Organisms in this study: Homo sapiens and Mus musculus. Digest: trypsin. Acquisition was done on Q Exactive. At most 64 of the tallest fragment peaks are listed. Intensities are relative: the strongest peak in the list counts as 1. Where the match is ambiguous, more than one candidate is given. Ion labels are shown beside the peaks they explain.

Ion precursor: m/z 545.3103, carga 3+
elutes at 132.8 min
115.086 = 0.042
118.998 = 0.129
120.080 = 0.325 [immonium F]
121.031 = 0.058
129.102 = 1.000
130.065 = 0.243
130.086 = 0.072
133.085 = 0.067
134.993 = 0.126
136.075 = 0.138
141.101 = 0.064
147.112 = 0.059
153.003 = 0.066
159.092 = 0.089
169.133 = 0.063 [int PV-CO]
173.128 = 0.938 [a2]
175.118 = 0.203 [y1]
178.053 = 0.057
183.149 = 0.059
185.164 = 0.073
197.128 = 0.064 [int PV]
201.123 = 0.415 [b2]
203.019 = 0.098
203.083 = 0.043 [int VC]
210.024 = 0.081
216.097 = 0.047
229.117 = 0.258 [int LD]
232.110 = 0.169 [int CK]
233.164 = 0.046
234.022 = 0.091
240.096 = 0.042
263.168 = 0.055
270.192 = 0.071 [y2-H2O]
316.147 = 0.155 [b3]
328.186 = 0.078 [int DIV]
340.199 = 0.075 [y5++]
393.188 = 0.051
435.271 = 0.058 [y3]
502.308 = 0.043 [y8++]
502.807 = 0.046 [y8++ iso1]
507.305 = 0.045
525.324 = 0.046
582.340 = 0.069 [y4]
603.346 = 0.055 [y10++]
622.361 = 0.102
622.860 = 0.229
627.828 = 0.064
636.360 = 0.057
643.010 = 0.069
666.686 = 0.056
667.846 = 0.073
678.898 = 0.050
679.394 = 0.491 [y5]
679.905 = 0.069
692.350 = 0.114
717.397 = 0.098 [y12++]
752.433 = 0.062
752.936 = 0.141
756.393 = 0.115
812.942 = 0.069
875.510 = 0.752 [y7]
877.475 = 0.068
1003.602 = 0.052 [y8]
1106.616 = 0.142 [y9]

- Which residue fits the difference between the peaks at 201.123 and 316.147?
  The residue matching the gap of 115.024 is aspartate (D), residue mass 115.027.

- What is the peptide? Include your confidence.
  SLDIVCKPVPFFLR [confident]